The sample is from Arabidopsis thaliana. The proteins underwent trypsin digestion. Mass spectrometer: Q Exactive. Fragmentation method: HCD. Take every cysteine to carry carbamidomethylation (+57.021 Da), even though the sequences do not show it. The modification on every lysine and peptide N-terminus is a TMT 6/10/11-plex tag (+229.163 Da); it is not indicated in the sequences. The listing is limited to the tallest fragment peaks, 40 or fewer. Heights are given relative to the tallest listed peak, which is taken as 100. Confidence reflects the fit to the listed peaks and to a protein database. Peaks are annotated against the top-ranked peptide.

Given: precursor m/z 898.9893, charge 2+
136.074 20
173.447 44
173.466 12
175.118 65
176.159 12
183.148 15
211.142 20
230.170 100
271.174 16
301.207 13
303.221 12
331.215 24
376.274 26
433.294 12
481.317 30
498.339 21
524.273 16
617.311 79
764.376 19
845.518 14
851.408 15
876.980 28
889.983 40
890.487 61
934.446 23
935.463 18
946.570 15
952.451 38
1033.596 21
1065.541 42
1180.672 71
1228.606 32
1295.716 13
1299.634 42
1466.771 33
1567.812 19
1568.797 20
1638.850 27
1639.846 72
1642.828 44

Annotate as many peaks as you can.
175.12 y1, 498.34 y4, 845.52 y7, 946.57 y8, 1033.60 y9, 1180.67 y10, 1295.72 y11, 1466.77 y13, 331.22 b1, 617.31 b4, 764.38 b5, 851.41 b6, 952.45 b7, 1065.54 b8, 1228.61 b9, 1299.63 b10, 271.17 y2-NH3, 481.32 y4-NH3, 934.45 b7-H2O, 303.22 a1, 889.98 prec-H2O^2, 890.49 prec-NH3^2, 183.15 internal PL-CO, 211.14 internal PL, 136.07 imm. Y, 230.17 cleaved tag

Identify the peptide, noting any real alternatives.
TGNDFSTLYAPLIR
Match probability: 99%
Alternatives: none